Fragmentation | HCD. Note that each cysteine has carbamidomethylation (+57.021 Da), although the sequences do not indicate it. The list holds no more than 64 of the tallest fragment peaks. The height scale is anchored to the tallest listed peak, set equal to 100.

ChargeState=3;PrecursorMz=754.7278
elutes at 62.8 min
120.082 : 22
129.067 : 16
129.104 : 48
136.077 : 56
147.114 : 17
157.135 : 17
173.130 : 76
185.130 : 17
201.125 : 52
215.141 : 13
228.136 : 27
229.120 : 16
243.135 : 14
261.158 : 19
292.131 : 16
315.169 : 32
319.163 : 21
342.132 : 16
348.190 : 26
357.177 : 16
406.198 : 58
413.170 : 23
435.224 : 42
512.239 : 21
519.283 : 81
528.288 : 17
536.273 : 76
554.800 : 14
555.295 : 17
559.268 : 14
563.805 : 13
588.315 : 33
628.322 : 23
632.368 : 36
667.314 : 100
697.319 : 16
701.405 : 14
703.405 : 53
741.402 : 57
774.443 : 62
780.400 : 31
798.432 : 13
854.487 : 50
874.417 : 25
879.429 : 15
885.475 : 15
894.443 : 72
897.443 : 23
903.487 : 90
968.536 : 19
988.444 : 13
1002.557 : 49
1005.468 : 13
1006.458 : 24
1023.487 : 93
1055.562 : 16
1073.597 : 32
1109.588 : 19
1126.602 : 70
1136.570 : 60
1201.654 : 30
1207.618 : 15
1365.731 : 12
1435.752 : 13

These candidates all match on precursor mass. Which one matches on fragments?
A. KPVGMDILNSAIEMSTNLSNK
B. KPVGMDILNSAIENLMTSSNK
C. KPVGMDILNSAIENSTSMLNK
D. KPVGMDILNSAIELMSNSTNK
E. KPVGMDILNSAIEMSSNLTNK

Result: B, KPVGMDILNSAIENLMTSSNK.

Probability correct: 0.99
Annotated peaks:
| m/z | ion |
|---|---|
| 147.114 | y1 |
| 261.158 | y2 |
| 348.190 | y3 |
| 435.224 | y4 |
| 536.273 | y5 |
| 667.314 | y6 |
| 780.400 | y7 |
| 894.443 | y8 |
| 1023.487 | y9 |
| 1136.570 | y10 |
| 1207.618 | y11 |
| 628.322 | b6 |
| 741.402 | b7 |
| 854.487 | b8 |
| 968.536 | b9 |
| 1055.562 | b10 |
| 528.288 | b10^2+ |
| 1126.602 | b11 |
| 563.805 | b11^2+ |
| 798.432 | b15^2+ |
| 129.104 | y1-H2O |
| 1005.468 | y9-H2O |
| 1006.458 | y9-NH3 |
| 519.283 | b10-H2O^2+ |
| 554.800 | b11-H2O^2+ |
| 555.295 | b11-NH3^2+ |
| 157.135 | int AI-CO |
| 185.130 | int AI |
| 201.125 | int DI-CO |
| 215.141 | int IE-CO |
| 228.136 | int LN |
| 229.120 | int DI |
| 243.135 | int IE |
| 315.169 | int LNS |
| 357.177 | int IEN |